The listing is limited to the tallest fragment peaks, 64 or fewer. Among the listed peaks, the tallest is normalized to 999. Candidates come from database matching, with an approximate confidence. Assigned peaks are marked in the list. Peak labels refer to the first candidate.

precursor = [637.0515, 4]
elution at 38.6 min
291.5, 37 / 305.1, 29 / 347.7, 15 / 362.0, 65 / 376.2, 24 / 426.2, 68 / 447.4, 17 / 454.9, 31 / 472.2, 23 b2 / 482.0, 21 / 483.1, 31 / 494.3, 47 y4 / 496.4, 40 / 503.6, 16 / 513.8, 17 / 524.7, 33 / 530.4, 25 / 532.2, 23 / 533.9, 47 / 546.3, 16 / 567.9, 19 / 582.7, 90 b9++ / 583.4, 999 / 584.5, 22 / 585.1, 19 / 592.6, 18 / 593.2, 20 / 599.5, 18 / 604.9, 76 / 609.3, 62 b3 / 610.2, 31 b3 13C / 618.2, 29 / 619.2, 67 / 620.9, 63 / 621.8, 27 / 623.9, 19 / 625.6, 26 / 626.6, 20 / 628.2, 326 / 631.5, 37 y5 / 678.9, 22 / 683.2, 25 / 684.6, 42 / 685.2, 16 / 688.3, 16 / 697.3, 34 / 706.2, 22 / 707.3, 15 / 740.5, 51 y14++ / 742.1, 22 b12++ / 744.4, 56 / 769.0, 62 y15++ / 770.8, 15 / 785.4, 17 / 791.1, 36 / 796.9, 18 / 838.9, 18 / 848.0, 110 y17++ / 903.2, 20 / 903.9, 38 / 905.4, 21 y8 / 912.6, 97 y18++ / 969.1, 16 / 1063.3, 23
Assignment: (+229.16)-NQHLEGTGPFTAGTGC(+57.02)GHFGDR 99%
Modifications: a TMT 6/10/11-plex tag on the N-terminus and carbamidomethylation on C16
Mass error: +0.1 ppm
From protein: Protein TANC1 (Tanc1, Q0VGY8)
Location: 1576-1597
Taxon: Mus musculus
Observed mass: 2544.177 Da

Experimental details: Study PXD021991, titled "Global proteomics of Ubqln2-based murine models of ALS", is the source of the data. Species listed for the study: Homo sapiens and Mus musculus. The study asks how loss or mutation of the proteasome shuttle UBQLN2, linked to familial ALS/FTD, changes the proteome of mouse neural tissue. This dataset is one TMT10-plex of hippocampus from Ubqln2 knockout and wild-type littermate male mice. It was split into 12 high-pH reversed-phase fractions, each analysed by SPS-MS3. The sample: material: hippocampus; tmt channels: Ubqln2 knockout and wild type littermates mixed; method: TMT10-plex SPS-MS3, Orbitrap Fusion; fraction: 2. Proteins were subjected to digestion with trypsin. Fragmented by CID. Fragments were measured at unit resolution, so match them within 0.5 m/z.